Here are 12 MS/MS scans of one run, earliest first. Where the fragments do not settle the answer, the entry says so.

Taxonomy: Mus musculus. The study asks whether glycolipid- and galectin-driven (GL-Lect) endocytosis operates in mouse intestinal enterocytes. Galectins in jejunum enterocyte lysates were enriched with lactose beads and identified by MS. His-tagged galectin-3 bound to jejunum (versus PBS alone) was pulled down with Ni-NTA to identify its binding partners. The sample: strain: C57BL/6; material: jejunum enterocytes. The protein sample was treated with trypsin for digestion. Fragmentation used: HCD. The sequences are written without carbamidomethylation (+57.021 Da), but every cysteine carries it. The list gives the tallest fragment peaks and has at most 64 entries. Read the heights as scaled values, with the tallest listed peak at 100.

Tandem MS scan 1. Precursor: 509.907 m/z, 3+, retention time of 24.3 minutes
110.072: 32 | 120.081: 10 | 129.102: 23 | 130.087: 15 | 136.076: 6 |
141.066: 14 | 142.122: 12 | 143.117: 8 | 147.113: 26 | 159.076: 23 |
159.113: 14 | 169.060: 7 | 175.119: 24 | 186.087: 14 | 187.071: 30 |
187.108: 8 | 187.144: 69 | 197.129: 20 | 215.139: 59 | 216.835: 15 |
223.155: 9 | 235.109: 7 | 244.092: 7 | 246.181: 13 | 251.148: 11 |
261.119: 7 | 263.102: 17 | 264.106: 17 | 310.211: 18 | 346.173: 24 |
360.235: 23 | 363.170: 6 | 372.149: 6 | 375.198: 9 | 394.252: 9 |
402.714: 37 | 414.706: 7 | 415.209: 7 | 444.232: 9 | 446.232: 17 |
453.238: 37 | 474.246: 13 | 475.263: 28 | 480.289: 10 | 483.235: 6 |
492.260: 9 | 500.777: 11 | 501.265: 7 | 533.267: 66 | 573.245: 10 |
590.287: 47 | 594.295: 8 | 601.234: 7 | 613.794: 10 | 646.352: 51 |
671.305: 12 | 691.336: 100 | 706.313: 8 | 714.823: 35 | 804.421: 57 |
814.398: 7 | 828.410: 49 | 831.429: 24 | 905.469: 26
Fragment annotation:
  828.410 y7
  714.823 y12++
  110.072 imm. H
  175.119 y1
  159.113 a2
  671.305 y11++
  120.081 imm. F
  613.794 y10++
  187.108 b2
  706.313 y12-NH3++
  594.295 y5
  415.209 y7++ 13C
  414.706 y7++
  136.076 imm. Y
  483.235 y8++
Best hit: VSDFNHPHYQAGR - high, 99%
Monoisotopic mass: 1526.7015 Da
From protein: Cytosolic non-specific dipeptidase (Cndp2, Q9D1A2)
Protein positions: 386-398

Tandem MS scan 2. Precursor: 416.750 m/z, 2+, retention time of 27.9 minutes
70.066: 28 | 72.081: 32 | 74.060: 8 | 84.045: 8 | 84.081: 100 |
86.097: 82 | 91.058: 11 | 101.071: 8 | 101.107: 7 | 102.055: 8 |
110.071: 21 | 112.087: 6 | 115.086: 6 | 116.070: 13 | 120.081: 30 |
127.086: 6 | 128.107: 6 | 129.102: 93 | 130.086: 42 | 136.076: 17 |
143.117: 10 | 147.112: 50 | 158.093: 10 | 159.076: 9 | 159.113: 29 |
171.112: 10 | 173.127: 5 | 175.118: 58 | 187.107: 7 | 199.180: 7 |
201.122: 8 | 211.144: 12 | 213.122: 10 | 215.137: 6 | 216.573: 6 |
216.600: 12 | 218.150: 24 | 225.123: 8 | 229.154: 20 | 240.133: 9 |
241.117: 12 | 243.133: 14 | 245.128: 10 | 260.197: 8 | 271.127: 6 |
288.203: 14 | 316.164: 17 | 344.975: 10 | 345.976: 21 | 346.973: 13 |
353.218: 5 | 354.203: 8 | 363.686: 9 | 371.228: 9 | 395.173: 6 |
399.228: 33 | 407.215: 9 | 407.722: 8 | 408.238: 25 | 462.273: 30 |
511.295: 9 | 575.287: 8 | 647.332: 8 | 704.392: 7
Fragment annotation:
  84.081 imm. K-NH3
  129.102 y1-H2O
  86.097 imm. L/I
  147.112 y1
  130.086 y1-NH3
  120.081 imm. F
  462.273 y4
  70.066 imm. P
  408.238 parent-NH3++
  218.150 y2
  316.164 internal PFA
  241.117 b2-NH3
  371.228 b3
  240.133 b2-H2O
  102.055 imm. E
  84.045 imm. E-H2O
  201.122 y2-NH3
  354.203 b3-NH3
  704.392 y6
  101.107 a1
  353.218 b3-H2O
Best hit: KEIPFAK - low, 60%

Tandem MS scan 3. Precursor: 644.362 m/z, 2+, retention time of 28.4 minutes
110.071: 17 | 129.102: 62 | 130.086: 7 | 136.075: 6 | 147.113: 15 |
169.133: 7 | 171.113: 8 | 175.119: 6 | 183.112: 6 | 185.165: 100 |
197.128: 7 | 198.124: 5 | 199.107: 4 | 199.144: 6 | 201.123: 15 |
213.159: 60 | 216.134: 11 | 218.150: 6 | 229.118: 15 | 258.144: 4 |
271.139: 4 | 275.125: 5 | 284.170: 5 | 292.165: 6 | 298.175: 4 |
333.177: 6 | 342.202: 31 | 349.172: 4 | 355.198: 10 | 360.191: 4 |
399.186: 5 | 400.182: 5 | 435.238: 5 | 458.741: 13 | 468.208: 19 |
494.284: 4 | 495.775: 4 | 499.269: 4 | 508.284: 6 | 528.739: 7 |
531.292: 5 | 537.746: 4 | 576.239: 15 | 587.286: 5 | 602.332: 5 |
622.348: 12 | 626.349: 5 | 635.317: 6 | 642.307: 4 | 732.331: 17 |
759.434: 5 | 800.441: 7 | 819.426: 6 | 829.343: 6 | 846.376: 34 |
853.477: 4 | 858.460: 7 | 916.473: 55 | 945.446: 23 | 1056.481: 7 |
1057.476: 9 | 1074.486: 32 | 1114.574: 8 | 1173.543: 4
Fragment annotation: nothing assigned
Best hit: no reliable match

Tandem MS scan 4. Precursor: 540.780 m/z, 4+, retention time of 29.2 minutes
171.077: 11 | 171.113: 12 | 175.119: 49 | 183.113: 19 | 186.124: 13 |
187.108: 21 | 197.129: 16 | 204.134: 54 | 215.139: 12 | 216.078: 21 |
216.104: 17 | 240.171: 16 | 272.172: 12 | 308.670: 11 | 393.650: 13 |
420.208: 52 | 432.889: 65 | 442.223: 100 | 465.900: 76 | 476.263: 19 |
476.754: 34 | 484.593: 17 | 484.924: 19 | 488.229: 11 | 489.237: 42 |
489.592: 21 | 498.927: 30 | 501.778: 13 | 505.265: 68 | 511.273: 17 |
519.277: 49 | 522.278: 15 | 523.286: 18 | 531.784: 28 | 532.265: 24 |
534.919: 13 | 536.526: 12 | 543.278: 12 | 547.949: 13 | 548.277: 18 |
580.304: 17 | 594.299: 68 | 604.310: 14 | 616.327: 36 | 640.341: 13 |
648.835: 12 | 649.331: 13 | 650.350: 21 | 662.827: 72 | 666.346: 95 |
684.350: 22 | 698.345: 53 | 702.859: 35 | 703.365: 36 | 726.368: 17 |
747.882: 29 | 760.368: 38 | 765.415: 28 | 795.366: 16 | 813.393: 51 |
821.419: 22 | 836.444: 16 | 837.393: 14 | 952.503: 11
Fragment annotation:
  442.223 b11+++
  666.346 y6
  465.900 b12+++
  662.827 b11++
  594.299 b10++
  204.134 y2
  698.345 b12++
  420.208 y4
  519.277 y5
  616.327 y17+++
  498.927 b13+++
  747.882 b13++
  765.415 y7
  821.419 b14++
  187.108 y2-NH3
  476.263 y13+++
  836.444 y8
  197.129 internal PV
  186.124 y2-H2O
  547.949 b14+++
  171.113 internal AV
  536.526 parent-NH3++++
Best hit: (ac)-DRPHEGTRPVHAVFVSEGK - very low, 25%

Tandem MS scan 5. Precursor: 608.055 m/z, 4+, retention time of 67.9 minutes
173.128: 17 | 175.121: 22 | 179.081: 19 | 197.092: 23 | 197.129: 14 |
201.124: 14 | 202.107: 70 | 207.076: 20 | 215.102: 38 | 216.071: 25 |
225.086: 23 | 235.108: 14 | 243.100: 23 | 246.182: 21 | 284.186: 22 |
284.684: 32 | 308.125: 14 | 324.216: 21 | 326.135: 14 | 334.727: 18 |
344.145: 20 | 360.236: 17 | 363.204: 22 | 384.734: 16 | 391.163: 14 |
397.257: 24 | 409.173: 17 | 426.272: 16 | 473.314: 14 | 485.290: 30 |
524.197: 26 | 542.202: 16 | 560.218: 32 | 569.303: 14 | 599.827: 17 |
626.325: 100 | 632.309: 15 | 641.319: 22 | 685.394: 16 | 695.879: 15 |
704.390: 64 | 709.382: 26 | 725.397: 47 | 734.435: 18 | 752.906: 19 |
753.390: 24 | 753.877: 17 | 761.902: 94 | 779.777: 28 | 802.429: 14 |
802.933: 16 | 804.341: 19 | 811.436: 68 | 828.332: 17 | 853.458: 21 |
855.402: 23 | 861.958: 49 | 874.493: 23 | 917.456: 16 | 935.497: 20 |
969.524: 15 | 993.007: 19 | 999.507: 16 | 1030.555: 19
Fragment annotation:
  626.325 y6
  761.902 y14++
  811.436 y15++
  704.390 y13++
  861.958 y16++
  725.397 y7
  215.102 a2
  560.218 b5
  397.257 y3
  753.390 y21+++
  225.086 b2-H2O
  243.100 b2
  363.204 y7++
  853.458 y8
  344.145 b3
  935.497 y17++
  993.007 y18++
  752.906 y14-H2O++
  173.128 internal TV-CO
  542.202 b5-H2O
  802.933 y15-NH3++
  695.879 y13-NH3++
  326.135 b3-H2O
  569.303 y5
  201.124 internal TV
  802.429 y15-H2O++
Best hit: (ac)-EATTDFTVDSRPLTQVGGDHIK - medium, 80%

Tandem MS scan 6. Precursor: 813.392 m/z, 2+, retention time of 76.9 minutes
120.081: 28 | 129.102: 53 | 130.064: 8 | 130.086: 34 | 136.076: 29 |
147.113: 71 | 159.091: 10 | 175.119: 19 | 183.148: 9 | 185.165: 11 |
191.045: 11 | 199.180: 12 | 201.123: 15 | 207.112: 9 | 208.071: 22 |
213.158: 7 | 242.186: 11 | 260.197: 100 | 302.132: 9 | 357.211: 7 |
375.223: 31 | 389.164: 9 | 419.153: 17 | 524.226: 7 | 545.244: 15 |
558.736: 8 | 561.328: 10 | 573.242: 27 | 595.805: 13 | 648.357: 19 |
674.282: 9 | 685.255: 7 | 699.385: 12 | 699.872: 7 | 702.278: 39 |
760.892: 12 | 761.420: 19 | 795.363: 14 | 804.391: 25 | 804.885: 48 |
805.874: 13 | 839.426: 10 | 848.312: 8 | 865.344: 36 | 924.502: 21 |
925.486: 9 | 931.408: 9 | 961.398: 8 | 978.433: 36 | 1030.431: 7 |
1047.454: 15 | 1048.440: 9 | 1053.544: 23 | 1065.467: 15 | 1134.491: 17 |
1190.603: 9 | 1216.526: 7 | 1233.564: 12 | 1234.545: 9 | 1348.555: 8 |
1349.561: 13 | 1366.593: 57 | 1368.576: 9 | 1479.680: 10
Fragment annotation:
  260.197 y2
  147.113 y1
  1366.593 b12
  129.102 y1-H2O
  804.885 parent-NH3++
  702.278 b6
  978.433 b8
  865.344 b7
  130.086 y1-NH3
  375.223 y3
  136.076 imm. Y
  573.242 b5
  804.391 parent-H2O++
  1053.544 y9
  924.502 y8
  648.357 y6
  1134.491 b10-H2O
  419.153 b4-NH3
  201.123 internal LS
  545.244 a5
  1047.454 b9-H2O
  1065.467 b9
  595.805 y10++
  1349.561 b12-NH3
  242.186 y2-H2O
  1479.680 b13
  561.328 y5
  1190.603 y10
  674.282 a6
  1048.440 b9-NH3
  389.164 internal SSVD
  302.132 internal SVD
  848.312 b7-NH3
  961.398 b8-NH3
  685.255 b6-NH3
  357.211 y3-H2O
  524.226 b9-H2O++
Best hit: QGIDHEYLSSVDLK + a sodium ion in place of a proton (+21.982 Da) (site open) - fairly high, 90%
From protein: Peroxisomal sarcosine oxidase (Pipox, Q9D826)
Protein positions: 113-126

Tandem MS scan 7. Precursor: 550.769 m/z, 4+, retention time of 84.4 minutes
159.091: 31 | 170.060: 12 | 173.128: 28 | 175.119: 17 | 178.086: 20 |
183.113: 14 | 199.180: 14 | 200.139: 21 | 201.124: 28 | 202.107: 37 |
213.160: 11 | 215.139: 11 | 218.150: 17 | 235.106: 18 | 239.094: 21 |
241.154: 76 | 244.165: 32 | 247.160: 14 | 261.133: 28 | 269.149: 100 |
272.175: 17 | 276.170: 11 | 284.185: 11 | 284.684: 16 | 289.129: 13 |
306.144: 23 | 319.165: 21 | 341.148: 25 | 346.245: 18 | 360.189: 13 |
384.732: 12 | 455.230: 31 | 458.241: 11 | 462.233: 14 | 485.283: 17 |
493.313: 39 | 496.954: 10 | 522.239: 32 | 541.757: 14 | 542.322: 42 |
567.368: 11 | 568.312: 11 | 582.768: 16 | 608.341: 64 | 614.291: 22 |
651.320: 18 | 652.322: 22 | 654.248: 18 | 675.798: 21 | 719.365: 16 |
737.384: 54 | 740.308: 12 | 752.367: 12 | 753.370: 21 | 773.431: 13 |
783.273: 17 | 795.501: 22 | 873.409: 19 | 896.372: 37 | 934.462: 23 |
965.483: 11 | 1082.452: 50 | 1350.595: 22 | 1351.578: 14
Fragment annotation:
  269.149 b2
  241.154 a2
  608.341 y5
  737.384 y6
  493.313 y4
  455.230 b3
  159.091 imm. W
  201.124 y2-NH3
  1350.595 b11
  200.139 y2-H2O
  675.798 b11++
  346.245 y3
  218.150 y2
  719.365 y6-H2O
  582.768 b9++
  247.160 y4++
  462.233 internal DFKA
  360.189 y6-H2O++
  965.483 y8
  276.170 internal FK
  568.312 b4
Best hit: (+26)-IEWLESHQDADIEDFKAK - fairly high, 85%
Monoisotopic mass: 2199.0484 Da
From protein: Endoplasmic reticulum chaperone BiP (Hspa5, P20029)
Protein positions: 603-620

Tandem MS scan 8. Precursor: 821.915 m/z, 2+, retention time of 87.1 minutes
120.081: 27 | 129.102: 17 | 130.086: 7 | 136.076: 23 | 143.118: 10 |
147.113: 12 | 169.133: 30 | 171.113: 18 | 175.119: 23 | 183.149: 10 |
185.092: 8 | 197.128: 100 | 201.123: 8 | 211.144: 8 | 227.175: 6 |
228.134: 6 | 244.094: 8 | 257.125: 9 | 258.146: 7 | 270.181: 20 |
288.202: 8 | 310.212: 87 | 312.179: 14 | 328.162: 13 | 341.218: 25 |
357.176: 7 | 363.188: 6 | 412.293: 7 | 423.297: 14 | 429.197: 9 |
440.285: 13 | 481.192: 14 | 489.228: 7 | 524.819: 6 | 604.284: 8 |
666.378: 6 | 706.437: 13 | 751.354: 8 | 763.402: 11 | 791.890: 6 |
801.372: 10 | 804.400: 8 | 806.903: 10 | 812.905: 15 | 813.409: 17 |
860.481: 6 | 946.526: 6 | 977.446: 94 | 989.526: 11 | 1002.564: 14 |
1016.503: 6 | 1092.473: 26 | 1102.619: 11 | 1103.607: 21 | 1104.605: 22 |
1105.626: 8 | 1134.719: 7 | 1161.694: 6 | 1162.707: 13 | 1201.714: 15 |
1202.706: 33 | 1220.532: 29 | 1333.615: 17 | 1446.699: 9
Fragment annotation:
  197.128 b2
  977.446 y7
  310.212 b3
  169.133 a2
  1220.532 y9
  120.081 imm. F
  1092.473 y8
  136.076 imm. Y
  175.119 y1
  1333.615 y10
  813.409 parent-NH3++
  812.905 parent-H2O++
  423.297 b4
  312.179 y2
  1446.699 y11
  244.094 internal QD
  604.284 y4
  751.354 y5
  357.176 internal LQD
  489.228 y7++
  666.378 b6
  227.175 internal LL
Best hit: (+26)-VALLQDPEFYEHR - fairly high, 85%
Monoisotopic mass: 1641.8151 Da

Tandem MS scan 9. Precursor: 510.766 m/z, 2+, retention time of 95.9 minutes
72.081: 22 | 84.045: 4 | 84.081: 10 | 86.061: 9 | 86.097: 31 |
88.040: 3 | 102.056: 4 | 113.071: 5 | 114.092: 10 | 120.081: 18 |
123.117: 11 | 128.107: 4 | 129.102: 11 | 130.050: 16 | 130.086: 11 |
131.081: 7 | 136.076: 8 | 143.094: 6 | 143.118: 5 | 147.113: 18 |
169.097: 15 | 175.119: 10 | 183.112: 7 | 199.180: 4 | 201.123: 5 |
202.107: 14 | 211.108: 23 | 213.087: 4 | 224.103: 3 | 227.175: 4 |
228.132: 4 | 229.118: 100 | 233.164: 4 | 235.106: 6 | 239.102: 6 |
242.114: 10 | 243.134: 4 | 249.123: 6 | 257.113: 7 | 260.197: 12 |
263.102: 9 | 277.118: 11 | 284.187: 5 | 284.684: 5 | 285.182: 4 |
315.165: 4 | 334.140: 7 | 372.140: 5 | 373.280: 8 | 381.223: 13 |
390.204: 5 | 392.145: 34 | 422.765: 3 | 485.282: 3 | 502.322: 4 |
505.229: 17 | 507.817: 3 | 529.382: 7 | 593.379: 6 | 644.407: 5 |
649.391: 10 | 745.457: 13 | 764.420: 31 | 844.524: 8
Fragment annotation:
  229.118 a2
  392.145 internal DFE
  86.097 imm. L/I
  764.420 y6
  72.081 imm. V
  120.081 imm. F
  147.113 y1
  505.229 internal DFEL
  130.050 a1
  260.197 y2
  129.102 y1-H2O
  277.118 internal FE
  130.086 y1-NH3
  649.391 y5
  84.081 imm. K-NH3
  263.102 internal DF
  373.280 y3
  257.113 b2
  235.106 internal DF-CO
  249.123 internal FE-CO
  239.102 b2-H2O
  372.140 b3
  390.204 internal FEL
  102.056 imm. E
  199.180 internal LI-CO
  502.322 y4
  227.175 internal LI
  243.134 internal EL
  84.045 imm. E-H2O
  88.040 imm. D
Best hit: (ac)-DVDFELIK - medium, 80%

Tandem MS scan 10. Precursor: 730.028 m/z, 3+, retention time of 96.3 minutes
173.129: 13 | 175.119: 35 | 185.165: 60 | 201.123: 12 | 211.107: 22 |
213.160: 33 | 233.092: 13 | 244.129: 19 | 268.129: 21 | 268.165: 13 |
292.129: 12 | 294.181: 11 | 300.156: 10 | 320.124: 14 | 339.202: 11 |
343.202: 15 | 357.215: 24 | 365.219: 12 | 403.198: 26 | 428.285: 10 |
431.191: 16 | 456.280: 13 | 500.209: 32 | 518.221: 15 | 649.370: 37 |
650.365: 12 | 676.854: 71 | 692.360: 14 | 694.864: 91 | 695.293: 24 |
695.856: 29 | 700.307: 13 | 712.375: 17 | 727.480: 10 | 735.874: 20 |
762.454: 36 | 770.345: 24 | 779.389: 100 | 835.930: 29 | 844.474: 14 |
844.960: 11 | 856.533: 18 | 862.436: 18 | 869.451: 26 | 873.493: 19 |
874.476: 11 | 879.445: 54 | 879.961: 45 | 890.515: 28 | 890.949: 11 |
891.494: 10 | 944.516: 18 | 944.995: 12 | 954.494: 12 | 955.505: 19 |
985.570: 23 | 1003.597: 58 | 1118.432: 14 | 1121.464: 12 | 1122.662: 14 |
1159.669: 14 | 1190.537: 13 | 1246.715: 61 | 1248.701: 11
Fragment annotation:
  779.389 y13++
  879.445 y15++
  175.119 y1
  500.209 b5-H2O
  835.930 y14++
  403.198 a4
  985.570 y8
  211.107 b2
  268.129 b3
  735.874 y12++
  856.533 y7
  431.191 b4
  518.221 b5
  692.360 y11++
  727.480 y6
Best hit: IN(-nh3)GYSISSCTHEEVINLIR - medium, 70%

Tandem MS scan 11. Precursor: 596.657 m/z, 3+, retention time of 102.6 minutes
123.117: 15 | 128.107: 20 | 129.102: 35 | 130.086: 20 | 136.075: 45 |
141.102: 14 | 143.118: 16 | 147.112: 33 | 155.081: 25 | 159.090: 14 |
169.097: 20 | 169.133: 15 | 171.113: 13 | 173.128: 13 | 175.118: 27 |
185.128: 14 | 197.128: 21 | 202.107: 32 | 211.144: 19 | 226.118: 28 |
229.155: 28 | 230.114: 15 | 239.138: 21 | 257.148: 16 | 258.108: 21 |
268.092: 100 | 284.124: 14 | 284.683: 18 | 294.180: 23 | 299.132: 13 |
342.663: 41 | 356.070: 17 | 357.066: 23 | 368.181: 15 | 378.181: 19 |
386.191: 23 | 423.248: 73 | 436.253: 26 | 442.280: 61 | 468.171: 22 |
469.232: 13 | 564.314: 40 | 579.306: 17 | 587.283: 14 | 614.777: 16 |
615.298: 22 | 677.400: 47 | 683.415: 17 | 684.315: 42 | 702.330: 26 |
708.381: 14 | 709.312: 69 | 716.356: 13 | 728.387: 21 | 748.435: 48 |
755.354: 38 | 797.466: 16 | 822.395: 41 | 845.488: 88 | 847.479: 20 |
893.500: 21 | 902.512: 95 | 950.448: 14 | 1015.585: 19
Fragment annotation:
  902.512 y9
  845.488 y8
  423.248 y8++
  748.435 y7
  677.400 y6
  684.315 b6-H2O
  564.314 y5
  755.354 b7-H2O
  129.102 y1-H2O
  147.112 y1
  229.155 a2
  226.118 internal GPA
  436.253 y4
  702.330 b6
  155.081 internal GP
  294.180 y2
  386.191 b3
  615.298 b5
  239.138 b2-H2O
  130.086 y1-NH3
  169.097 internal PA
  1015.585 y10
  143.118 internal LG-CO
  257.148 b2
  368.181 b3-H2O
  230.114 internal TQ
  185.128 internal AL
  141.102 internal PA-CO
  469.232 b4-H2O
  171.113 internal LG
Best hit: (ac)-TLETQSALGPALQAAFK - medium, 80%

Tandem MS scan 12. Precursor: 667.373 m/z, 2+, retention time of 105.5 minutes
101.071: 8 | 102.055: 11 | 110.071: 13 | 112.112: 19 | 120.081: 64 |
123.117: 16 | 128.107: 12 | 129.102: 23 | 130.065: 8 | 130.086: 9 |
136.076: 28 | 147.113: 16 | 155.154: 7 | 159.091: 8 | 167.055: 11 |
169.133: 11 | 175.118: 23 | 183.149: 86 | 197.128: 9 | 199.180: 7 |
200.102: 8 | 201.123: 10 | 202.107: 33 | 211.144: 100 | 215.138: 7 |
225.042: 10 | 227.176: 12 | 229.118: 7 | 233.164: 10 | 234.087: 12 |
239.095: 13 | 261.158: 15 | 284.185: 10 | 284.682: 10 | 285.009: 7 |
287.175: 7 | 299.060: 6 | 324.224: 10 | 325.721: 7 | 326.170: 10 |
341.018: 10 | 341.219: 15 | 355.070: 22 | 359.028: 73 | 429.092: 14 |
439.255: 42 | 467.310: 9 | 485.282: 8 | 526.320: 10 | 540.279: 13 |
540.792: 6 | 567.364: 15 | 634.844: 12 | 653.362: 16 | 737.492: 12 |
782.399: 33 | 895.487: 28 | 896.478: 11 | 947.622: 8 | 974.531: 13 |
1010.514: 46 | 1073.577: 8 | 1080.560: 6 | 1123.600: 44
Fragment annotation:
  211.144 b2
  183.149 a2
  1010.514 y8
  1123.600 y9
  439.255 b4
  782.399 y6
  136.076 imm. Y
  895.487 y7
  175.118 y1
  112.112 a1
  653.362 y5
  540.279 y4
  102.055 imm. E
  201.123 internal LD-CO
  324.224 b3
  197.128 internal IT-H2O
  215.138 internal IT
  229.118 internal LD
Best hit: (+26)-LALDIEITTYR - fairly high, 85%
Monoisotopic mass: 1332.7289 Da
From protein: Keratin, type II cytoskeletal 8 (Krt8, P11679)
Protein positions: 388-398